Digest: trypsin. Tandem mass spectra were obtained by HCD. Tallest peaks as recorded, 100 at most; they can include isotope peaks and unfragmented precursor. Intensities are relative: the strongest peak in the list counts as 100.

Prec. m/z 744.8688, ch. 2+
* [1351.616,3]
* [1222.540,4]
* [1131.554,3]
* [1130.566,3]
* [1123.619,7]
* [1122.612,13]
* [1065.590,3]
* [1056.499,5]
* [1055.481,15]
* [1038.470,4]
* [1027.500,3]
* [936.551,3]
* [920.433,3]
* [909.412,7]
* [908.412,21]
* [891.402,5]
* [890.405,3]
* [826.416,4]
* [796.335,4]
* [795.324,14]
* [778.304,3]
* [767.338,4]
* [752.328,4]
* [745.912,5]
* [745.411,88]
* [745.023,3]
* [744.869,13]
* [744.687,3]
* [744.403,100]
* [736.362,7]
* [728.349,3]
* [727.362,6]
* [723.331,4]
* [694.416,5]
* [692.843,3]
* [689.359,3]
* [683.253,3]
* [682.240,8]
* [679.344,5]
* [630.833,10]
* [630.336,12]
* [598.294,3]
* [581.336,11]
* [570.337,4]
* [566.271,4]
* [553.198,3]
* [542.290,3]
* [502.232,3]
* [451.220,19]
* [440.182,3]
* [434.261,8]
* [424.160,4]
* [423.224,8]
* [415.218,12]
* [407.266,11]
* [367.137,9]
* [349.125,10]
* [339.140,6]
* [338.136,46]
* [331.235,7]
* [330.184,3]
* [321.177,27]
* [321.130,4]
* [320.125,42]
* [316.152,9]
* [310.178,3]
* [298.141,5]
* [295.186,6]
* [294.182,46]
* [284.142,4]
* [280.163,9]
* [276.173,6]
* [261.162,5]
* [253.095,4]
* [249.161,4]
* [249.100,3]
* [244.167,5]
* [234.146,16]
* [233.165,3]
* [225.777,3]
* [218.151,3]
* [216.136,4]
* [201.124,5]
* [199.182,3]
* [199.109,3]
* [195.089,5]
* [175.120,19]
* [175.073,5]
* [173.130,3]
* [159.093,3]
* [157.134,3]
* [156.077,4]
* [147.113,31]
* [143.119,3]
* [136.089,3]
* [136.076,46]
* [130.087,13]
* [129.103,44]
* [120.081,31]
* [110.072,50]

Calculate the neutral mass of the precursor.
Computed: 1487.723 Da. Method: (m/z − 1.00728) × 2.

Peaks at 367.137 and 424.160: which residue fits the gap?
Gap of 57.023 observed, consistent with residue mass 57.021 for glycine (G).

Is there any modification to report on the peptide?
No.

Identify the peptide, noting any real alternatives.
1) NDHGEELLFISSK: 99%

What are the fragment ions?
y1 at 147.113, y2 at 234.146, y3 at 321.177, y4 at 434.261, y5 at 581.336, y6 at 694.416, y8 at 936.551, y9 at 1065.590, y10 at 1122.612, y11^2 at 630.336, b3 at 367.137, b4 at 424.160, b5 at 553.198, b6 at 682.240, b7 at 795.324, b8 at 908.412, b9 at 1055.481, y1-18 at 129.103, y1-17 at 130.087, y2-18 at 216.136, y12-17^2 at 679.344, b3-18 at 349.125, b7-17 at 778.304, b8-18 at 890.405, a7 at 767.338, parent-17^2 at 736.362, parent^2 at 744.869, imm(H) at 110.072, imm(F) at 120.081, y11^2 isotope at 630.833, b8 isotope at 909.412, y10 isotope at 1123.619